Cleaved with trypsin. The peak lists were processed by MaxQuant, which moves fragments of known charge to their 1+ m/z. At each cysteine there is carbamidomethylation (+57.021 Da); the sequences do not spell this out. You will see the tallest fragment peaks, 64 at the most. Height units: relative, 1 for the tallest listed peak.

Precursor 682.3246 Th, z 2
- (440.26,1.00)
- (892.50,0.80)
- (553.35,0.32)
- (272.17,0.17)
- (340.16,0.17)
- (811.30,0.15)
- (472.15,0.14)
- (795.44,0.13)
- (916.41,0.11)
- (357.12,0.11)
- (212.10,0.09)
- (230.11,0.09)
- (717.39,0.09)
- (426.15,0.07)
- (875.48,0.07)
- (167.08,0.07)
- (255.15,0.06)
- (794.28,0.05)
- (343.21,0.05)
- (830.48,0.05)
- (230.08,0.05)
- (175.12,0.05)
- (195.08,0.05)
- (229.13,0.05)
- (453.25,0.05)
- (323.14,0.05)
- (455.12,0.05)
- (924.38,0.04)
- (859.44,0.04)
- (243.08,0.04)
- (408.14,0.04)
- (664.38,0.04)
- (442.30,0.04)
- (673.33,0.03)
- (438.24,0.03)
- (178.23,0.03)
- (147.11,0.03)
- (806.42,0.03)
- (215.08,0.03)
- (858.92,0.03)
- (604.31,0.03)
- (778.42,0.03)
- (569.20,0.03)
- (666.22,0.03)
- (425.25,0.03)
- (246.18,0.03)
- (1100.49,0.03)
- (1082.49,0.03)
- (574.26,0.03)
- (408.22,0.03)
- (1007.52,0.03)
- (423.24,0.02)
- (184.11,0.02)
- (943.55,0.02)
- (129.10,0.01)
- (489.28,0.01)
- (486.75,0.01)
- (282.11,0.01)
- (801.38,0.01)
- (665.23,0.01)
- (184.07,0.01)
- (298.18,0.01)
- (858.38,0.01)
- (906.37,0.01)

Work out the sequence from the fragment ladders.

Precursor: m/z 682.3246; charge: 2+; neutral mass: 1362.635 Da.

y series from the C-terminal end, starting value H2O + H+ (19.018):
y1 175.12: +156.10 = R
y2 272.17: +97.05 = P
y3 343.21: +71.04 = A
y4 440.26: +97.05 = P
y5 553.35: +113.09 = L/I
y7 795.44: +242.09 = possibly N + Q (order not shown)
y8 892.50: +97.06 = P
y9 1007.52: +115.02 = D
Gap from the last y ion to MH+: 356.12 = an unread stretch

b series from the N-terminal end, starting value H+ (1.007):
b ion 243.08: +242.07 = an unread stretch
b ion 357.12: +114.04 = N
b ion 472.15: +115.03 = D
b ion 569.20: +97.05 = P
b ion 811.30: +242.10 = possibly N + Q (order not shown)
b ion 924.38: +113.08 = L/I

That gives {242.07}NDP{242.10}LPAPR; these steps do not settle the rest. Leu and Ile weigh the same, so both are written L.

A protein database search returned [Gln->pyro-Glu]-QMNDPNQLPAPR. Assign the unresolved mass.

The gap of 242.07 is [Gln->pyro-Glu]-QM, calculated 242.073.
The gap of 242.10 is NQ, calculated 242.102.
Whole peptide: calculated 1362.635 Da, measured 1362.635.

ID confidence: secure, 99%
Peak annotations: 175.12 is y1, 272.17 is y2, 343.21 is y3, 440.26 is y4, 553.35 is y5, 795.44 is y7, 892.50 is y8, 1007.52 is y9, 243.08 is b2, 357.12 is b3, 472.15 is b4, 569.20 is b5, 811.30 is b7, 924.38 is b8, 255.15 is y2-17, 423.24 is y4-17, 664.38 is y6-17, 778.42 is y7-17, 438.24 is y8-17^2, 455.12 is b4-17, 666.22 is b6-17, 794.28 is b7-17, 906.37 is b8-18, 215.08 is a2, 184.11 is int(PN-28), 212.10 is int(PN), 230.08 is int(ND), 340.16 is int(PNQ), 453.25 is int(PNQL)